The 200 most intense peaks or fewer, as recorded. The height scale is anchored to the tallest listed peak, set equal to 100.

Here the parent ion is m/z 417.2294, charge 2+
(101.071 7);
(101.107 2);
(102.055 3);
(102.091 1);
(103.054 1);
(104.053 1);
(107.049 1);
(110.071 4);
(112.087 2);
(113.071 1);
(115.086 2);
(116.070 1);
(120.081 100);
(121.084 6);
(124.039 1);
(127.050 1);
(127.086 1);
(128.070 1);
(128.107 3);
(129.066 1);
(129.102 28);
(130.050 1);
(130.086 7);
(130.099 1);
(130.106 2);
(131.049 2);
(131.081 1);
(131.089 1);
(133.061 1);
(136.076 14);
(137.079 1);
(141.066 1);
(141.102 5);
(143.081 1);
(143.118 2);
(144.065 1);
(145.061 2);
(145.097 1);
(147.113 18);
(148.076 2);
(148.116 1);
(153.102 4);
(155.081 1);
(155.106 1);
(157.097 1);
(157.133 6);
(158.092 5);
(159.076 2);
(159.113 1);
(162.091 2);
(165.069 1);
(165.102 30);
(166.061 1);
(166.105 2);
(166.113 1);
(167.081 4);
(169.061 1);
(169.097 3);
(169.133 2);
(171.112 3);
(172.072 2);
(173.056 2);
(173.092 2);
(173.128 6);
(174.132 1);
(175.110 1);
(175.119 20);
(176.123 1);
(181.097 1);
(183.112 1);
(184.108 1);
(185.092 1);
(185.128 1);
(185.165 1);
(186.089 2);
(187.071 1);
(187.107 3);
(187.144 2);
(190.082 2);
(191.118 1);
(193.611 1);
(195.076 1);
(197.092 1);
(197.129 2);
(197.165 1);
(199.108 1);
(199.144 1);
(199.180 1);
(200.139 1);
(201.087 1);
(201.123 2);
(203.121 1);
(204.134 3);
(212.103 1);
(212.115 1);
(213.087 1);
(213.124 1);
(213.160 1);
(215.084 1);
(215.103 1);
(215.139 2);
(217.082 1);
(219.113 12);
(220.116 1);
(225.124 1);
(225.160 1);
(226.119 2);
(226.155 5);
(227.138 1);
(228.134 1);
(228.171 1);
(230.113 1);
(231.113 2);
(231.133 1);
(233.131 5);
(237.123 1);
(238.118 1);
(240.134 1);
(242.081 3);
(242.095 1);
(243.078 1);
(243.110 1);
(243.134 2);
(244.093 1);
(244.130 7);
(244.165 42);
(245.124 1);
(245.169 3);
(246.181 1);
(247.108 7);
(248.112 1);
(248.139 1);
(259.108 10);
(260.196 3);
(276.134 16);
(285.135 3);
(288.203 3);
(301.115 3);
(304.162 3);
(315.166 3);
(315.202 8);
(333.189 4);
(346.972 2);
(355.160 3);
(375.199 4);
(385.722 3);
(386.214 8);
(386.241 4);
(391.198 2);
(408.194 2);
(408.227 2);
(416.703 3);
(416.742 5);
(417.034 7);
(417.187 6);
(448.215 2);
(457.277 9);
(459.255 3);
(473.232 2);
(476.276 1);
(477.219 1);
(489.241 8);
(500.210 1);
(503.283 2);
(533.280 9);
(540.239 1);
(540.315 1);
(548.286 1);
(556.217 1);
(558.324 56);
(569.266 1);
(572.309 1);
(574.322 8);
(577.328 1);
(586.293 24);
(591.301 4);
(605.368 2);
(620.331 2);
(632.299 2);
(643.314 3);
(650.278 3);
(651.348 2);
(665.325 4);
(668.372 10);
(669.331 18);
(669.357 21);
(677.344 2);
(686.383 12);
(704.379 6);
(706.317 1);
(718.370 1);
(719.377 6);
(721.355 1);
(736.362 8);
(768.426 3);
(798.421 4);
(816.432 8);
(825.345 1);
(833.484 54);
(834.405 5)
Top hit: FQTAAAPK
Posterior probability: 99%
Alternatives: n/a
Monoisotopic mass: 832.4443 Da
Mass error: -0.1 ppm
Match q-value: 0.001
From protein: Probable glutathione S-transferase (LOC107779706, A0A1S3YUL3)
Protein positions: 213-220
Observed mass: 832.444 Da
Order taken from the database: none
Identified fragments: 101.071 immonium Q, 101.107 immonium K, 115.086 int(AA-CO), 120.081 immonium F, 121.084 immonium F isotope, 129.102 y1-H2O, 130.086 y1-NH3, 141.102 int(AP-CO), 143.081 int(AA), 145.097 int(TA-CO), 147.113 y1, 148.116 y1 isotope, 155.081 int(TA-H2O), 169.097 int(AP), 173.092 int(TA), 212.103 int(QT-H2O), 226.119 int(TAA-H2O), 226.155 y2-H2O, 227.138 y2-NH3, 230.113 int(QT), 240.134 int(AAP), 244.130 int(TAA), 244.165 y2, 245.169 y2 isotope, 248.139 a2, 259.108 b2-NH3, 276.134 b2, 315.166 int(TAAA), 315.202 y3, 386.241 y4, 408.227 precursor-H2O++, 448.215 b4, 457.277 y5, 540.315 y6-H2O, 558.324 y6, 668.372 y7-H2O, 669.331 b7-H2O, 669.357 y7-NH3, 686.383 y7

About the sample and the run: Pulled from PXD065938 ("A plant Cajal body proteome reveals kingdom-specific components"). The sample derives from Nicotiana benthamiana. Sample conditions: material: leaf nuclear fractions and isolated Cajal bodies; extract: fluorescence-activated sorted nuclei and particles, crosslink reversed; method: label-free, Orbitrap Exploris 480, top20 HCD; pooled peak list. The protease here was trypsin. Note that fragments of known charge are reported as if singly charged.